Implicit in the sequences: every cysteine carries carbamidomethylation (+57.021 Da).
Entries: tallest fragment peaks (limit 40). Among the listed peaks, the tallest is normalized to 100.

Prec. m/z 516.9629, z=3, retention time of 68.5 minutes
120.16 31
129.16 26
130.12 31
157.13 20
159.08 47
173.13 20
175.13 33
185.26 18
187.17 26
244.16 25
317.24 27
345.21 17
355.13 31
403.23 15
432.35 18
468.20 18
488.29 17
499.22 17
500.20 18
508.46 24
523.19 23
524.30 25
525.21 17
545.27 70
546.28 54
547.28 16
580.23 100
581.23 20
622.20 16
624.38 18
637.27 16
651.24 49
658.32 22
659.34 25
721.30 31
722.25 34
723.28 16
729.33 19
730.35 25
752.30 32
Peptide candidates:
  SGKYDAVVALGTVIR	almost certain, 99%
Molecular formula: C69H117N19O21 | Bond coverage: 8 of 14 | Measured neutral mass: 1547.867 Da
Assignments:
y5: 545.27
y1: 175.13
b7: 721.30
y6: 658.32
y1-H2O: 157.13
y7: 729.33
y10 2+: 500.20
y4: 488.29
b6: 622.20

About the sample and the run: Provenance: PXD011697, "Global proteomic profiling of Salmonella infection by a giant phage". In terms of species, the sample is from Salmonella phage SPN3US. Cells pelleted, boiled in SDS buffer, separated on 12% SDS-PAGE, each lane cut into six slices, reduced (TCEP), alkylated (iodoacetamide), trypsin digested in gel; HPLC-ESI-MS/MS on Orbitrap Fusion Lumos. The sample: material: cells; medium: M9CA medium with glucose. Protein digestion was performed with trypsin. Which instrument? Orbitrap Fusion Lumos. MS2 resolution: low (0.5 m/z tolerance).